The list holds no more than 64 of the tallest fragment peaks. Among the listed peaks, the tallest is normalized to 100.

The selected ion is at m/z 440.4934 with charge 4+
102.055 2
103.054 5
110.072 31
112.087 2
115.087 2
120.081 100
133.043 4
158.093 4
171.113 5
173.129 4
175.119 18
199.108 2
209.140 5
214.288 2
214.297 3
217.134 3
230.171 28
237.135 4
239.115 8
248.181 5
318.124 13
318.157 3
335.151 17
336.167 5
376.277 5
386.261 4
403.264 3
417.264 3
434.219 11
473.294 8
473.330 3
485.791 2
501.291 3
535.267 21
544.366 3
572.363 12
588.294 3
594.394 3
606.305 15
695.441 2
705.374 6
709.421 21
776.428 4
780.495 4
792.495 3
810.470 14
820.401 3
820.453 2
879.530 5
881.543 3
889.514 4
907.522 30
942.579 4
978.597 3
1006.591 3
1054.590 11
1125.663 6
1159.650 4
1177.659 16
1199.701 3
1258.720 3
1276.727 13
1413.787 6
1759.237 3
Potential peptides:
- FPTHVK[TMT6plex]DVATVC[Carbamidomethyl]R	99%
Modified residues: a TMT 6/10/11-plex tag on K6 and carbamidomethylation on C12
Elemental formula: C75[13C]4H128N21[15N]O21S
Precursor error: -0.3 ppm
Intensity explained: 80%
Protein: Methionine adenosyltransferase 2 subunit beta (MAT2B, Q9NZL9)
Location: 220-232
Taxon: Homo sapiens
Order not shown by the fragments: F1-T3
Peaks accounted for: 120.081 = immonium F; 110.072 = immonium H; 907.522 = internal-PTHVK[TMT6plex]D; 230.171 = intact tag; 535.267 = y4; 709.421 = internal-HVK[TMT6plex]D; 175.119 = y1; 335.151 = y2; 1177.659 = y8; 606.305 = y5; 1276.727 = y9; 318.124 = y2-NH3; 572.363 = internal-VK[TMT6plex]D; 434.219 = y3; 1054.590 = b7; 473.294 = internal-K[TMT6plex]D; 239.115 = internal-TH; 705.374 = y6; 1413.787 = y10; 209.140 = internal-HV-CO; 171.113 = internal-VA; 336.167 = internal-PTH; 158.093 = y1-NH3; 133.043 = immonium C(cam); 237.135 = internal-HV; 1159.650 = y8-H2O; 792.495 = internal-PTHVK[TMT6plex]; 820.401 = y7; 318.157 = internal-PTH-H2O; 1258.720 = y9-H2O; 588.294 = y5-H2O; 217.134 = a2; 594.394 = internal-HVK[TMT6plex]; 112.087 = immonium R-NH3; 199.108 = internal-PT; 695.441 = internal-THVK[TMT6plex]

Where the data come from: The sample was obtained from Homo sapiens. Sample details: strain: iPSC line with NKX2-1 GFP and SFTPC tdTomato reporters; material: iPSC-derived alveolar epithelial type 2 cells; genotype: doxycycline-inducible KRAS G12D in AAVS1; extract: whole proteome; tmt mix: doxycycline vs vehicle. The protein sample was treated with trypsin for digestion. These spectra were measured on Q Exactive HF-X. Processing: isotope clusters collapsed and converted to charge 1; other peaks left as measured.